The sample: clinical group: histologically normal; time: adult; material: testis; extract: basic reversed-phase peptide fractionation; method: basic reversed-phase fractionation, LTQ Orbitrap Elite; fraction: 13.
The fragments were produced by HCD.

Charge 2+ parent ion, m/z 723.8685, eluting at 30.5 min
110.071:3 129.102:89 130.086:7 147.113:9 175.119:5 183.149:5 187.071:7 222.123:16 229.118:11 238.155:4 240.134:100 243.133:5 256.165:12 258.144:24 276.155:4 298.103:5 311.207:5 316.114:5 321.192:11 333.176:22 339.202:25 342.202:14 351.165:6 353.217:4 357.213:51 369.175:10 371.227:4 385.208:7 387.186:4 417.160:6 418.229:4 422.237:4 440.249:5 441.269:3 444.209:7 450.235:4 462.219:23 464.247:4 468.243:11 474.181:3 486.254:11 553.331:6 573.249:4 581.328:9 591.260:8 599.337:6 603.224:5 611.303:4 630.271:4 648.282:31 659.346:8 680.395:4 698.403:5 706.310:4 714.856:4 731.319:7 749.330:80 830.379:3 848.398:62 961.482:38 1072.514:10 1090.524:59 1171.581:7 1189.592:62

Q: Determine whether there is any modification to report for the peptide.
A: Negative.

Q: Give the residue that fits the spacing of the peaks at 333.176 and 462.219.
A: The step is 129.043; glutamate (E) has residue mass 129.043 and matches it.

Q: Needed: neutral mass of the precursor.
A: The m/z less the proton mass (1.00728), all multiplied by 2, is 1445.722 Da.

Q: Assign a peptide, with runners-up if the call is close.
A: EKVELVTGEEGEK
Probability: 99%
Runners-up: nothing close

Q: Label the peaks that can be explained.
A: 240.134 [b2-H2O], 129.102 [y1-H2O], 749.330 [y7], 1189.592 [y11], 848.398 [y8], 1090.524 [y10], 357.213 [b3], 961.482 [y9], 648.282 [y6], 339.202 [b3-H2O], 258.144 [b2], 462.219 [y4], 333.176 [y3], 342.202 [int. VEL], 486.254 [b4], 229.118 [int. VE], 468.243 [b4-H2O], 1072.514 [y10-H2O], 581.328 [b5-H2O], 147.113 [y1], 591.260 [y5], 659.346 [y12^2], 130.086 [y1-NH3], 187.071 [int. GE], 444.209 [y4-H2O], 1171.581 [b11], 731.319 [y7-H2O], 417.160 [int. TGEE], 599.337 [b5], 316.114 [int. GEE], 243.133 [int. EL], 698.403 [b6], 298.103 [int. GEE-H2O], 714.856 [precursor-H2O^2], 573.249 [y5-H2O], 680.395 [b6-H2O], 630.271 [y6-H2O], 371.227 [int. LVTG], 276.155 [y2], 387.186 [int. VTGE], 830.379 [y8-H2O], 441.269 [int. VELV]

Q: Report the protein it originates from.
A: RANBP2-like and GRIP domain-containing protein 1 (RGPD1, P0DJD0), residues 1030 to 1042; it is shared, with other genes numbering 4.

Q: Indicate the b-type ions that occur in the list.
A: b2, b3, b4, b5, b6 and b11.

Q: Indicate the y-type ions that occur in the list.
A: y1, y2, y3, y4, y5, y6, y7, y8, y9, y10, y11 and y12.

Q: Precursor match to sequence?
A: From the calculated m/z, 723.8698, an error of -1.7 ppm follows.